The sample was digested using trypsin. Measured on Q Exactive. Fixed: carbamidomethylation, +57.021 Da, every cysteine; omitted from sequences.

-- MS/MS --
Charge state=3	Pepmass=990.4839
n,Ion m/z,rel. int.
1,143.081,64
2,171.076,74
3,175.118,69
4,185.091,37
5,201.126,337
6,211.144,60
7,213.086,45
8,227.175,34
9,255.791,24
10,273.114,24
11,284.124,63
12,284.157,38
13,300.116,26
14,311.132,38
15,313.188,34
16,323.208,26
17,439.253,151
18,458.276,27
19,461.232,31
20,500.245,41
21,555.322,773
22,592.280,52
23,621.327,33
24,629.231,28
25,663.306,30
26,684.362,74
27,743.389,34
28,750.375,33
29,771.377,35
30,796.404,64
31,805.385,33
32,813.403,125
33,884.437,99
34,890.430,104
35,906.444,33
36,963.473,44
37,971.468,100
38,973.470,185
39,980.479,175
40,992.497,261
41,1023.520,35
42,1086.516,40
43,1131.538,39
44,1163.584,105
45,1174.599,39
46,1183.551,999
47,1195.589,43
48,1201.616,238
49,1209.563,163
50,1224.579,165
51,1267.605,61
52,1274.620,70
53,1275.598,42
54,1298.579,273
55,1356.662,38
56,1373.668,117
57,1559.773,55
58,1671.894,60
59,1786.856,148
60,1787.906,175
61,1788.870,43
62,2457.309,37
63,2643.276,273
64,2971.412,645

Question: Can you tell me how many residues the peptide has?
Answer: The peptide has 26 residues.

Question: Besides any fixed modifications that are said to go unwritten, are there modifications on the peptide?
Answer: The answer is no.

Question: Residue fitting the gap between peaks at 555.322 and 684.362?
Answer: The gap amounts to 129.040; the matching residue is glutamate (E) at residue mass 129.043.

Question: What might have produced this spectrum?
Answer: RLDDYLNTPLLDEIDPDSAEEPPVSR (prob. 99%)

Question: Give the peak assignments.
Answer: 175.118 (y1), 458.276 (y4), 555.322 (y5), 684.362 (y6), 813.403 (y7), 884.437 (y8), 971.468 (y9), 1183.551 (y11), 592.280 (y11++), 1298.579 (y12), 500.245 (b4), 663.306 (b5), 890.430 (b7), 1201.616 (b10), 1786.856 (b15), 973.470 (b8-H2O), 771.377 (b13-NH3++), 185.091 (internal DP-CO), 211.144 (internal PL), 213.086 (internal DP), 227.175 (internal LL), 284.157 (internal PVS), 300.116 (internal PDS), 439.253 (internal PLLD)

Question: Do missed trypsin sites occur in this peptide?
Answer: Number missed: 1, directly after R1.

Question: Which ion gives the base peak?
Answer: The ion y11 accounts for m/z 1183.551: the last 11 residues (PDSAEEPPVSR), charge 1+.

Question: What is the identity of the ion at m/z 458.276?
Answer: m/z 458.276 is assigned as y4, that is, the last 4 residues (PVSR), charge 1+.